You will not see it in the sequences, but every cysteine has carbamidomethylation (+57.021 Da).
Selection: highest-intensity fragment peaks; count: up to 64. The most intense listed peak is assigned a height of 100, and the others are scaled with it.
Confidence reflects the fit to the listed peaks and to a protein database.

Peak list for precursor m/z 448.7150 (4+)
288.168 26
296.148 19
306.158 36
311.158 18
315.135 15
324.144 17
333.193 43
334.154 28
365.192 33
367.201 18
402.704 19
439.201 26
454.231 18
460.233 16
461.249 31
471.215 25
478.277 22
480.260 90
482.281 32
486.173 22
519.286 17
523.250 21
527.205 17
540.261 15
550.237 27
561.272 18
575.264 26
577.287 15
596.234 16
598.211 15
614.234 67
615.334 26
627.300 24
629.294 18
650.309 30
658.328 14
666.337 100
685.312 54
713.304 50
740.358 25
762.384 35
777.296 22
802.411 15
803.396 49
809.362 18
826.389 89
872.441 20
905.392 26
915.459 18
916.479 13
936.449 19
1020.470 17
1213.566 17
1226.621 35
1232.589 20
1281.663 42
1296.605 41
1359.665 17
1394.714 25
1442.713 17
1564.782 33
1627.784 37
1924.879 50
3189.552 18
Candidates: {"YSM[Oxidation]NHQVIHWFWK": "near certain, 99%"}
Modifications: oxidation on M3
Molecular formula: C86H114N22O19S
Theoretical neutral mass: 1790.8351 Da
Mass error: -2.4 ppm
Explained intensity: 20%
Cleavages seen: 7 of 12
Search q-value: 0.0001
Peptide ends: one end was not made by the enzyme
Peak labels: y2 (333.193), y3 (480.260), y4 (666.337), b6 (777.296), y5 (803.396), y6 (916.479), y10 (1394.714), y12-CH4SO (1564.782)

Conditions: Material from Mus musculus was analysed. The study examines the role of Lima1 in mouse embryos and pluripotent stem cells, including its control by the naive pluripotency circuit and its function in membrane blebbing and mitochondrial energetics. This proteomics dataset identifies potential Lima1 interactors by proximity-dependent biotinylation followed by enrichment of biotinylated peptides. Recorded for this sample: treatment: proximity-dependent biotinylation of Lima1 interactors; extract: anti-biotin antibody enrichment of biotinylated peptides. Proteolytic enzyme: trypsin. Run on timsTOF Pro. Fragment m/z values are singly charged equivalents where a charge could be assigned, and as recorded otherwise.